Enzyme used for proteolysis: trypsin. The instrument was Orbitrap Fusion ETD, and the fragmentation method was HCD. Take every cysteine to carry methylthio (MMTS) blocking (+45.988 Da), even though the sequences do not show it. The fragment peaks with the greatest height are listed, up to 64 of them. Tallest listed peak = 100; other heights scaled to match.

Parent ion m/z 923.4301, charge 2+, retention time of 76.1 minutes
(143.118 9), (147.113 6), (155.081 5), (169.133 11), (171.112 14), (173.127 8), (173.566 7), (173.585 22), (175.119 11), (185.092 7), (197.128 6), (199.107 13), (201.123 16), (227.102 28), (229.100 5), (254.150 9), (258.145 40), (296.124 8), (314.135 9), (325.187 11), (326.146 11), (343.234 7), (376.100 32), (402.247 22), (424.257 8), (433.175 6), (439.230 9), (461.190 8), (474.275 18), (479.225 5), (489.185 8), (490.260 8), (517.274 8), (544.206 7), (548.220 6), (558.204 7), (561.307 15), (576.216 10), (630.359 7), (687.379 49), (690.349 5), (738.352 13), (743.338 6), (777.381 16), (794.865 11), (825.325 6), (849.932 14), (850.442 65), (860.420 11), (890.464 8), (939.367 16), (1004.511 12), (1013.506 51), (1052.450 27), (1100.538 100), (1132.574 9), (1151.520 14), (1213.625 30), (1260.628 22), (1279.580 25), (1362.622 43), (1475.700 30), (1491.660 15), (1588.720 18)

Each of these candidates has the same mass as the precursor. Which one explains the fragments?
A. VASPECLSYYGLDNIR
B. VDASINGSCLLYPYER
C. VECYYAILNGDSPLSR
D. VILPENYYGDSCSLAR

A: VASPECLSYYGLDNIR. Ion types: b and y; matched: 15 for A, 1 for B, 1 for C and 1 for D.

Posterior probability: 0.99
Matched peaks: 175.119: y1 +R | 402.247: y3 +NI | 517.274: y4 +D | 630.359: y5 +L | 687.379: y6 +G | 850.442: y7 +Y | 1013.506: y8 +Y | 1100.538: y9 +S | 1213.625: y10 +L | 1362.622: y11 +C | 1491.660: y12 +E | 1588.720: y13 +P | 794.865: y13^2+ | 171.112: b2 +VA | 258.145: b3 +S | 143.118: a2 | 173.127: int LS-CO | 185.092: int SP | 199.107: int PE-CO | 201.123: int LS | 227.102: int PE | 296.124: int SPE-H2O | 314.135: int SPE | 376.100: int PEC | 489.185: int PECL | 576.216: int PECLS